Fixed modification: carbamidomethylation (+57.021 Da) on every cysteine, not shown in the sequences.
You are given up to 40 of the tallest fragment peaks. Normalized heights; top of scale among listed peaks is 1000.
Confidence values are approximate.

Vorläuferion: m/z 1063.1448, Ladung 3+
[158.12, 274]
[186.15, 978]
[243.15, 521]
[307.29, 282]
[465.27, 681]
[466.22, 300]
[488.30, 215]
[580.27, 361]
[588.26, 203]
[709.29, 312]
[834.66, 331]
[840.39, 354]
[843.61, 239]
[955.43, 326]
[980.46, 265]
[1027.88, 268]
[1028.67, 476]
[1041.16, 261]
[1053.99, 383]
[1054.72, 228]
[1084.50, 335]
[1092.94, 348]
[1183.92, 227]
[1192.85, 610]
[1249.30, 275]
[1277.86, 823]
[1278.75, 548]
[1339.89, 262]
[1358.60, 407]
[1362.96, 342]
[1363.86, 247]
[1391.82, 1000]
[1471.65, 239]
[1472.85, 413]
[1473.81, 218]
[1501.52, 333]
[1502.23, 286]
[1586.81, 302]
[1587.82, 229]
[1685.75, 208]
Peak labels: 307.29 -> y2; 465.27 -> y4; 580.27 -> y5; 709.29 -> y6; 840.39 -> y7; 955.43 -> y8; 1084.50 -> y9; 1358.60 -> y11; 1471.65 -> y12; 1586.81 -> y13; 1685.75 -> y14; 843.61 -> y14++; 1027.88 -> y18++; 1092.94 -> y19++; 1192.85 -> y21++; 1249.30 -> y22++; 1277.86 -> y23++; 1362.96 -> y25++; 1472.85 -> y27++; 1501.52 -> y28++; 186.15 -> b2; 243.15 -> b3; 158.12 -> a2; 1183.92 -> y21-H2O++ or y21-NH3++; 1587.82 -> y13 isotope
Putative peptide: NAGYGGLGLSIEGPSKVDINCEDMEDGTCK with an M+1 precursor (prob. 70%); else something else (prob. 30%)
Observed mass: 3186.413 Da (M+1 peak)

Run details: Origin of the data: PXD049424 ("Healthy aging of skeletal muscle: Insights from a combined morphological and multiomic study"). Derived from Homo sapiens. Experimental condition: material: skeletal muscle biopsy; clinical group: healthy (no neuromuscular disorder); extract: whole tissue protein lysate, tryptic digest. The sample was digested using trypsin. How were the spectra acquired? On Orbitrap Fusion Lumos, using HCD. Expect fragment mass errors of up to 0.5 m/z.